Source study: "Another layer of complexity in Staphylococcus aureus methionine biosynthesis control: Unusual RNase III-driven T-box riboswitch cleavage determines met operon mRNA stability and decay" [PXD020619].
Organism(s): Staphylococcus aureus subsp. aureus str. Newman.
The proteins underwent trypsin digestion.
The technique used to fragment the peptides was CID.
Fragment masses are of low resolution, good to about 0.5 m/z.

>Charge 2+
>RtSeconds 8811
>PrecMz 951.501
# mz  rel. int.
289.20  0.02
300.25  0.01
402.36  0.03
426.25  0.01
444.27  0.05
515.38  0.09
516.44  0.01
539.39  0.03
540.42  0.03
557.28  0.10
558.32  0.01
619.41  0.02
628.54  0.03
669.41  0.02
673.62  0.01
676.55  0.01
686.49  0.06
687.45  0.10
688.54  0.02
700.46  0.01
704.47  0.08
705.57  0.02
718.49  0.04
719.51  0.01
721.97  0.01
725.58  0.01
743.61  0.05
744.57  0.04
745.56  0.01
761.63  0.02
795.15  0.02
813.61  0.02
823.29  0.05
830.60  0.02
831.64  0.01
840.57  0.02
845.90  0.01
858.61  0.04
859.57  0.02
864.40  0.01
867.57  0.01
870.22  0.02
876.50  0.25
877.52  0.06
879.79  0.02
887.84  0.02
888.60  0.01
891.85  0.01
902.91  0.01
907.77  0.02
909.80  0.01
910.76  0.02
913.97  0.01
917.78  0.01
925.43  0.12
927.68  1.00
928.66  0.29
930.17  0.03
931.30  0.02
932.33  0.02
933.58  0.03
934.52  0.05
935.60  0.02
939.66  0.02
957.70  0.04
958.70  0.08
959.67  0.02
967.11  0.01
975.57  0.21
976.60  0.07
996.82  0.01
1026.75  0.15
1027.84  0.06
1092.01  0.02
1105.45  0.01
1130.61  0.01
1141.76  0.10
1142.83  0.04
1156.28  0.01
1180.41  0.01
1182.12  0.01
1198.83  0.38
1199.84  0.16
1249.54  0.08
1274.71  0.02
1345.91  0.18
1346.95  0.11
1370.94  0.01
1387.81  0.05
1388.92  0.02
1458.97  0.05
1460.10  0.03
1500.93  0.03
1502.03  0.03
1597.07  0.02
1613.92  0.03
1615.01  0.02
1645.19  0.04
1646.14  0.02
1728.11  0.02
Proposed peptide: [Carbamidomethyl]-SIGELFGDVPSDILLNR - 0.45; or SIGE[Carbamidomethyl]LFGDVPSDILLNR - 0.10
Observed mass: 1900.987 Da
Explained peaks under the best match:
  402.36 y3
  444.27 b4
  515.38 y4
  516.44 y4 isotope
  539.39 b5-H2O
  557.28 b5
  558.32 b5 isotope
  628.54 y5
  686.49 b6-H2O
  687.45 b6-NH3
  688.54 b6-NH3 isotope
  704.47 b6
  705.57 b6 isotope
  743.61 y6
  813.61 y7-NH3
  823.29 y15 2+
  858.61 b8-H2O
  859.57 b8-H2O isotope
  876.50 b8
  877.52 b8 isotope
  910.76 y8-NH3
  927.68 y8
  928.66 y8 isotope
  957.70 b9-H2O
  975.57 b9
  976.60 b9 isotope
  1026.75 y9
  1027.84 y9 isotope
  1141.76 y10
  1142.83 y10 isotope
  1198.83 y11
  1199.84 y11 isotope
  1345.91 y12
  1346.95 y12 isotope
  1387.81 b13
  1388.92 b13 isotope
  1458.97 y13
  1460.10 y13 isotope
  1500.93 b14
  1502.03 b14 isotope
  1613.92 b15
  1615.01 b15 isotope